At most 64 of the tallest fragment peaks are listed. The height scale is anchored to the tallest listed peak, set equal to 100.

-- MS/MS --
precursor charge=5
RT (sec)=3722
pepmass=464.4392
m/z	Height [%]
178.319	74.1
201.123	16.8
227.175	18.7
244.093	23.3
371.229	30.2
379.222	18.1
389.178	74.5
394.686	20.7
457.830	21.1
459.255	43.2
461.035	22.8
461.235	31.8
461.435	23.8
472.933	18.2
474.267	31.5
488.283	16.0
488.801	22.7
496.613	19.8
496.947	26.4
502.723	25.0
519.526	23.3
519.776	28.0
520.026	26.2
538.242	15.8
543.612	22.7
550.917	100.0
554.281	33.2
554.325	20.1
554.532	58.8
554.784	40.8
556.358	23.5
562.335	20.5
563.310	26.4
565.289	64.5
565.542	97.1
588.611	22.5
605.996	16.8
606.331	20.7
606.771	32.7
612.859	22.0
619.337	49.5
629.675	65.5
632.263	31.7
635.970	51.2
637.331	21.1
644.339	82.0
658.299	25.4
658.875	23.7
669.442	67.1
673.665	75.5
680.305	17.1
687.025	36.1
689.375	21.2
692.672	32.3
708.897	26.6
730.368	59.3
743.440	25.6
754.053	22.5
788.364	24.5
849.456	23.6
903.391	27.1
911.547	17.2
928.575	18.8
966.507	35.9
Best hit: NEQDAGRDTAHFGPHLAALGLK
Probability: 99%
Close rivals: none
Error: +1.4 ppm | Share of listed intensity explained: 50% | Cleavages seen: 16 of 21 | Measured neutral mass: 2317.160 Da
Fragment annotation:
244.09 b2
389.18 c3
394.69 c7(2+)
461.04 precursor-17(5+)
461.24 precursor-17(5+) M+1
461.44 precursor-17(5+) M+2
472.93 z14(3+)
488.80 y10(2+)
502.72 c9(2+)
538.24 c10(2+)
550.92 c15(3+)
554.33 z11(2+)
556.36 z6
562.34 y11(2+)
563.31 z16(3+)
588.61 c16(3+)
606.00 z18(3+)
606.33 z18(3+) M+1
606.77 c11(2+)
632.26 c6
635.97 c18(3+)
644.34 z19(3+)
669.44 z7
673.67 c19(3+)
680.31 c12(2+)
687.03 z20(3+)
692.67 c20(3+)
708.90 z14(2+)
730.37 c21(3+)
788.36 c7
903.39 c8

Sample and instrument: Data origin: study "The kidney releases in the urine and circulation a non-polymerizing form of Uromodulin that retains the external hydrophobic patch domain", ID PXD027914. The sample: organism: Homo sapiens; method: Orbitrap Fusion Lumos, trypsin digest, EThcD. Proteolysis was carried out with trypsin. The data were collected using EThcD fragmentation.